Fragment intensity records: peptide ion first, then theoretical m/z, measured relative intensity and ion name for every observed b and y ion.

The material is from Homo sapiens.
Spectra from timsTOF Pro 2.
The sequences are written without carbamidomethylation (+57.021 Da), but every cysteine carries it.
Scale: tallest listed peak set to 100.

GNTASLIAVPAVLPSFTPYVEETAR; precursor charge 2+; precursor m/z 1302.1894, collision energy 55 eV
175.119	4 = y1
476.246	22 = y4
605.289	30 = y5
657.357	100 = b7
728.394	29 = b8
827.462	33 = b9
964.473	22 = y8
1065.521	18 = y9
1094.620	31 = b12
1207.704	24 = b13
1396.674	24 = y12
1509.758	30 = y13

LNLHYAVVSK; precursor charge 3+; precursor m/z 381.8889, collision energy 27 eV
234.145	63 = y2
333.213	100 = y3
333.695	73 = y6^2+
402.224	83 = y7^2+
432.282	87 = y4
458.766	57 = y8^2+
478.277	53 = b4
503.319	77 = y5
515.788	59 = y9^2+
666.382	65 = y6
712.378	73 = b6
803.441	41 = y7
811.446	52 = b7
916.525	17 = y8

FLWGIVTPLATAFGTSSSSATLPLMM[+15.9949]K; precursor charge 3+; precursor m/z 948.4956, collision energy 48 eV
447.239	48 = b3
504.261	70 = b4
504.267	43 = y9^2+
538.273	100 = y4
617.345	52 = b5
635.326	81 = y5
713.849	82 = y14^2+
716.413	40 = b6
748.410	88 = y6
817.461	64 = b7
849.457	47 = y7
920.494	71 = y8
1007.526	41 = y9
1027.598	40 = b9
1064.537	52 = y21^2+
1094.558	8 = y10
1181.590	19 = y11
1199.682	55 = b11
1268.622	8 = y12
1369.670	47 = y13
1417.788	43 = b13
1426.692	28 = y14
1474.809	37 = b14
1573.760	8 = y15

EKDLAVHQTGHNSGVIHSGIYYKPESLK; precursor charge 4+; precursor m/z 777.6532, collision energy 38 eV
373.172	86 = b3
486.256	58 = b4
511.767	100 = b9^2+
573.324	45 = y5
642.845	53 = y11^2+
701.419	31 = y6
711.375	69 = y12^2+
737.855	6 = b14^2+
787.390	46 = b15^2+
843.932	65 = b16^2+
845.962	38 = y15^2+
864.483	6 = y7
889.478	51 = y16^2+
912.461	71 = b17^2+
921.479	22 = b8
1027.546	30 = y8
1158.093	52 = y21^2+
1197.651	38 = y10
1226.622	6 = y22^2+
1330.650	6 = b12

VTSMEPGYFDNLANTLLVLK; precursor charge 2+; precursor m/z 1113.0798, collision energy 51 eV
419.196	62 = b4
548.238	38 = b5
865.376	100 = b8
871.561	56 = y8
984.645	58 = y9
1098.688	59 = y10
1354.598	55 = b12
1360.783	28 = y12
1677.921	65 = y15

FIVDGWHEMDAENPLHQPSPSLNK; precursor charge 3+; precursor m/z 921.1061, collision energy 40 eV
261.156	35 = y2
360.228	23 = b3
374.240	63 = y3
475.255	42 = b4
504.267	87 = y9^2+
532.277	19 = b5
558.325	44 = y5
560.809	42 = y10^2+
609.336	43 = y11^2+
645.357	52 = y6
666.357	25 = y12^2+
715.806	30 = b12^2+
718.356	30 = b6
742.409	39 = y7
766.397	100 = y14^2+
772.827	44 = b13^2+
855.415	40 = b7
870.468	40 = y8
877.896	61 = b15^2+
889.431	45 = y16^2+
946.425	26 = b16^2+
953.952	38 = y17^2+
984.457	16 = b8
1007.527	35 = y9
1010.455	43 = b17^2+
1022.481	58 = y18^2+
1102.497	58 = b19^2+
1115.498	5 = b9
1115.521	60 = y19^2+
1120.611	23 = y10
1144.032	40 = y20^2+
1151.023	30 = b20^2+
1194.539	28 = b21^2+
1201.545	20 = y21^2+
1230.525	60 = b10
1251.079	30 = y22^2+
1251.081	49 = b22^2+
1301.562	47 = b11
1308.103	31 = b23^2+
1544.647	20 = b13

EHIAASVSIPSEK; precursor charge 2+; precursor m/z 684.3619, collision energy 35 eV
267.109	77 = b2
380.193	7 = b3
460.240	33 = y4
573.324	45 = y5
660.356	46 = y6
708.367	62 = b7
759.425	100 = y7
795.400	61 = b8
846.457	29 = y8
917.494	47 = y9
988.531	25 = y10
1101.615	28 = y11

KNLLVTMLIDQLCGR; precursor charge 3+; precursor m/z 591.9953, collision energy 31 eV
232.140	21 = y2
317.160	46 = y5^2+
356.229	21 = b3
392.171	22 = y3
400.739	31 = b7^2+
431.216	35 = y7^2+
457.281	35 = b8^2+
469.313	25 = b4
505.255	28 = y4
513.823	19 = b9^2+
568.382	42 = b5
633.314	43 = y5
669.429	39 = b6
691.907	9 = b12^2+
748.341	100 = y6
800.470	31 = b7
861.425	40 = y7
913.554	38 = b8
974.509	16 = y8
1026.638	25 = b9
1105.549	14 = y9
1141.665	19 = b10
1206.597	13 = y10

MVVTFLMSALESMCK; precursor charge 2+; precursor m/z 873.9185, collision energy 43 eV
307.143	61 = y2
431.232	68 = b4
525.216	6 = y4
578.301	40 = b5
654.259	55 = y5
838.380	52 = y7
925.412	31 = y8
1056.452	100 = y9
1169.536	36 = y10

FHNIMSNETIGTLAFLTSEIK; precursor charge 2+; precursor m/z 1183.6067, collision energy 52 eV
476.271	78 = y4
512.262	29 = b4
577.319	72 = y5
643.302	100 = b5
690.403	56 = y6
730.334	43 = b6
844.377	45 = b7
908.509	57 = y8
1179.662	53 = y11
1187.551	39 = b10

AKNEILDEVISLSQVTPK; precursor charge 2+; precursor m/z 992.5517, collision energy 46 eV
244.166	87 = y2
314.182	76 = b3
345.213	75 = y3
443.225	15 = b4
556.309	46 = b5
572.340	100 = y5
659.372	87 = y6
669.393	58 = b6
772.456	40 = y7
784.420	67 = b7
859.488	84 = y8
913.463	61 = b8
972.572	40 = y9
1012.531	29 = b9
1071.641	40 = y10
1125.615	63 = b10
1200.683	44 = y11
1315.710	48 = y12
1428.794	45 = y13
1541.879	46 = y14
1639.890	6 = b15

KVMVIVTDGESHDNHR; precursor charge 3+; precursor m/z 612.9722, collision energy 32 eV
339.657	100 = y5^2+
458.280	82 = b4
476.205	57 = y8^2+
541.248	87 = y4
571.364	36 = b5
584.242	66 = y10^2+
633.777	60 = y11^2+
678.307	38 = y5
690.319	81 = y12^2+
739.853	98 = y13^2+
765.339	98 = y6
771.480	83 = b7
805.373	47 = y14^2+
854.907	79 = y15^2+
894.381	62 = y7
951.403	70 = y8
1066.430	41 = y9
1167.477	36 = y10

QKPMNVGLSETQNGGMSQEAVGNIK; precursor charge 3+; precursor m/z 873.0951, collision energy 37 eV
374.240	46 = y3
431.261	27 = y4
473.254	45 = y9^2+
530.330	48 = y5
567.285	29 = y11^2+
595.795	58 = y12^2+
601.367	41 = y6
652.817	58 = y13^2+
657.330	28 = b12^2+
698.365	49 = b6
714.351	35 = b13^2+
730.409	29 = y7
742.862	64 = b14^2+
767.370	54 = y15^2+
771.372	100 = b15^2+
836.893	35 = b16^2+
868.471	52 = b8
875.407	47 = y17^2+
880.409	45 = b17^2+
931.949	34 = y18^2+
944.438	43 = b18^2+
945.500	40 = y9
1008.959	44 = b19^2+
1044.478	62 = b20^2+
1067.016	43 = y21^2+
1076.541	12 = y10
1084.546	26 = b10
1122.523	35 = b22^2+
1133.562	47 = y11
1181.062	52 = y23^2+
1185.593	21 = b11
1190.583	25 = y12
1236.086	34 = b24^2+